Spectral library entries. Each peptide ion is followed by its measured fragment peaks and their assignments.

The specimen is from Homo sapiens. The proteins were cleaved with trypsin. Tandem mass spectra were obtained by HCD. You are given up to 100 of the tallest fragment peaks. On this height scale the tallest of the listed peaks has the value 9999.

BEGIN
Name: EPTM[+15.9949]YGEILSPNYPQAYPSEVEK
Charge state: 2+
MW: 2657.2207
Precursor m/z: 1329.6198
186.076 : 271;
199.107 : 524 (a2);
226.118 : 377 (internal-PQ);
228.159 : 1043;
228.191 : 665;
249.091 : 514 (internal-TM[+15.9949]);
258.144 : 310 (y2-H2O);
276.156 : 406 (y2);
292.130 : 280;
296.124 : 288 (internal-PSE-H2O);
297.155 : 636 (internal-PQA);
310.139 : 1236 (b3-H2O);
314.133 : 477 (internal-PSE);
346.144 : 491 (internal-PTM[+15.9949]);
347.170 : 528;
350.135 : 275 (internal-YGE);
365.182 : 572;
375.165 : 499 (internal-PNY);
375.223 : 691 (y3);
393.178 : 442;
412.152 : 347 (internal-TM[+15.9949]Y);
413.145 : 323;
413.204 : 710 (internal-PSEV);
432.222 : 324;
439.163 : 951;
457.175 : 4582 (b4-H2O);
460.218 : 908 (internal-YPQA);
475.188 : 293 (b4);
497.169 : 361 (internal-M[+15.9949]YGE);
504.266 : 468 (y4);
509.206 : 345 (internal-PTM[+15.9949]Y);
528.245 : 438;
542.242 : 720 (internal-PSEVE);
556.238 : 446;
576.278 : 290;
591.295 : 441 (y5);
592.242 : 1990;
598.217 : 512;
600.281 : 364 (internal-PNYPQ);
610.254 : 406 (a5);
613.263 : 810;
620.236 : 3650 (b5-H2O);
638.250 : 514 (b5);
643.320 : 270;
670.340 : 527 (y6-H2O);
671.316 : 648 (y6-NH3);
677.259 : 2749 (b6-H2O);
688.350 : 9999 (y6);
695.265 : 925 (b6);
696.284 : 380;
723.323 : 257;
742.299 : 1106;
758.339 : 337;
760.311 : 453 (b7-CH4SO);
773.352 : 273;
778.310 : 341;
806.297 : 3318 (b7-H2O);
808.349 : 516;
817.350 : 349;
824.312 : 969 (b7);
834.379 : 1267 (y7-NH3);
851.414 : 2949 (y7);
855.394 : 746;
872.409 : 330;
873.400 : 843 (b8-CH4SO);
891.396 : 283;
904.401 : 329;
909.407 : 341 (a8);
919.392 : 1019 (b8-H2O);
921.421 : 1021;
922.442 : 1654 (y8);
937.403 : 967 (b8);
968.470 : 289;
986.484 : 496 (b9-CH4SO);
1001.464 : 445;
1032.476 : 533 (b9-H2O);
1034.496 : 465;
1050.493 : 1085 (b9);
1119.505 : 561 (b10-H2O);
1129.541 : 290 (y10-H2O);
1137.511 : 454 (b10);
1147.561 : 7157 (y10);
1310.616 : 1102 (y11);
1311.635 : 832;
1333.625 : 269;
1424.673 : 400 (y12);
1425.655 : 303;
1493.670 : 397 (b13-H2O);
1494.647 : 371 (b13-NH3);
1504.699 : 616 (y13-NH3);
1521.719 : 6567 (y13);
1590.722 : 271 (b14-H2O);
1591.716 : 575 (b14-NH3);
1608.750 : 3486 (b14);
1721.845 : 2120 (y15);
1722.823 : 1920;
1834.943 : 751 (y16);
2020.993 : 940 (y18);
2184.089 : 310 (y19);
2185.065 : 395
END
ID confidence: confident, 99%

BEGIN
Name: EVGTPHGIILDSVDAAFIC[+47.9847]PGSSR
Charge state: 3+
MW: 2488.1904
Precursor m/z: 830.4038
175.120 : 386 (y1);
183.112 : 195;
187.071 : 208 (internal-DA);
187.107 : 305 (internal-SV);
201.123 : 703 (a2);
203.066 : 164 (internal-DS);
211.107 : 170 (b2-H2O);
215.102 : 140 (internal-VD);
228.167 : 1246;
229.118 : 462 (b2);
233.164 : 128 (internal-FI-CO);
235.117 : 148 (internal-PH);
252.131 : 113 (y5^2);
256.129 : 143 (internal-GTP);
258.108 : 217 (internal-DAA);
261.160 : 106 (internal-FI);
262.151 : 1540 (y2);
284.124 : 194 (internal-DSV-H2O);
286.140 : 120 (b3);
291.166 : 112;
298.139 : 206 (internal-LDS-H2O);
302.135 : 411 (internal-DSV);
316.150 : 133 (internal-LDS);
341.220 : 102;
349.183 : 680 (y3);
369.175 : 174 (b4-H2O);
397.209 : 108;
405.226 : 104 (internal-PHGI);
406.205 : 699 (y4);
417.160 : 293 (internal-DSVD);
467.238 : 127;
485.246 : 512 (y5-H2O);
486.242 : 234;
503.256 : 9999 (y5);
506.261 : 328;
518.308 : 117 (internal-PHGII);
530.245 : 173;
563.290 : 120;
601.315 : 260 (b12-H2O^2);
603.302 : 176;
610.317 : 253 (b12^2);
627.848 : 100;
636.238 : 415 (y6-H2O);
636.855 : 128;
651.346 : 118;
654.249 : 807 (y6);
660.310 : 113 (b7-H2O);
669.321 : 422;
670.315 : 100;
708.357 : 198 (b14-H2O^2);
717.365 : 374 (b14^2);
746.414 : 222;
752.890 : 105 (b15^2);
767.346 : 103;
773.397 : 449 (b8-H2O);
779.386 : 113;
782.404 : 305;
788.409 : 103 (b16^2);
791.405 : 412 (b8);
801.341 : 101;
847.474 : 116;
886.477 : 860 (b9-H2O);
895.487 : 257;
904.489 : 712 (b9);
914.402 : 122 (y8);
985.416 : 188;
991.523 : 126;
999.572 : 254 (b10-H2O);
1003.422 : 110;
1016.461 : 113;
1017.596 : 301;
1018.576 : 221;
1047.557 : 256;
1090.586 : 111;
1114.586 : 306 (b11-H2O);
1118.583 : 111;
1132.600 : 318 (b11);
1163.582 : 119;
1183.599 : 218;
1189.596 : 103;
1201.625 : 551 (b12-H2O);
1205.612 : 332;
1206.640 : 124;
1219.630 : 459 (b12);
1433.717 : 116 (b14);
1575.788 : 172 (b16)
END
ID confidence: fairly confident, 90%